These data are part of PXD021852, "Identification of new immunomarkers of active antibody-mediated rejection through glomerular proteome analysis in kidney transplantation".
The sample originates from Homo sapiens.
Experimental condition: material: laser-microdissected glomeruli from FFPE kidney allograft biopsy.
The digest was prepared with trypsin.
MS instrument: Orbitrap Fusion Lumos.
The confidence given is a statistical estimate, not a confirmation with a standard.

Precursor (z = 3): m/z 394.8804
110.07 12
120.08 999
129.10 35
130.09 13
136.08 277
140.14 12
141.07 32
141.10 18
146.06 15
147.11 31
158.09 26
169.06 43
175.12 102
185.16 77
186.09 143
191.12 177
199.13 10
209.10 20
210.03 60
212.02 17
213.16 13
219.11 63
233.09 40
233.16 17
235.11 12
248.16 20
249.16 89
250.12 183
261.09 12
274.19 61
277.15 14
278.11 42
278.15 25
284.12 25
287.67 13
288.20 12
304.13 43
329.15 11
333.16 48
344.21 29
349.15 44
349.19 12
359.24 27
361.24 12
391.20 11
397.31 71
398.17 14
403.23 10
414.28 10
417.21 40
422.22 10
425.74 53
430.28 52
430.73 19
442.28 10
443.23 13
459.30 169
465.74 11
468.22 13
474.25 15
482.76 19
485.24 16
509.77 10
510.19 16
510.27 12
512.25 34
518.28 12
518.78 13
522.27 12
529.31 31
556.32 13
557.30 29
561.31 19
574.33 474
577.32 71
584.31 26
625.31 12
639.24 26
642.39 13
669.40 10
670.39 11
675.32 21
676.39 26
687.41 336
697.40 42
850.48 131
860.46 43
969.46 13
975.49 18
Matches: {"FANYIDK(cam)VR": "90%"}
Elemental formula: C54H83N15O15 | Mass error: +0.1 ppm | Matched intensity: 73% | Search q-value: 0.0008 | Measured neutral mass: 1181.619 Da | Order not fixed by the main ion series: none
Fragment matches: 120.08 [immonium F]; 574.33 [y4]; 687.41 [y5]; 136.08 [immonium Y]; 250.12 [int(NY-CO)]; 191.12 [a2]; 459.30 [y3]; 186.09 [int(AN)]; 850.48 [y6]; 175.12 [y1]; 249.16 [int(YI-CO)]; 219.11 [b2]; 274.19 [y2]; 425.74 [y6²⁺]; 333.16 [b3]; 349.15 [int(ANY)]; 278.11 [int(NY)]; 557.30 [y4-NH3]; 344.21 [y5²⁺]; 158.09 [y1-NH3]; 482.76 [y7²⁺]; 474.25 [y7-NH3²⁺]; 277.15 [int(YI)]; 556.32 [y4-H2O]; 518.78 [y8²⁺ 13C]; 287.67 [y4²⁺]; 518.28 [y8²⁺]; 510.27 [y8-NH3²⁺ 13C]; 670.39 [y5-NH3]; 391.20 [int(NYI)]; 509.77 [y8-NH3²⁺]; 669.40 [y5-H2O]; 442.28 [y3-NH3]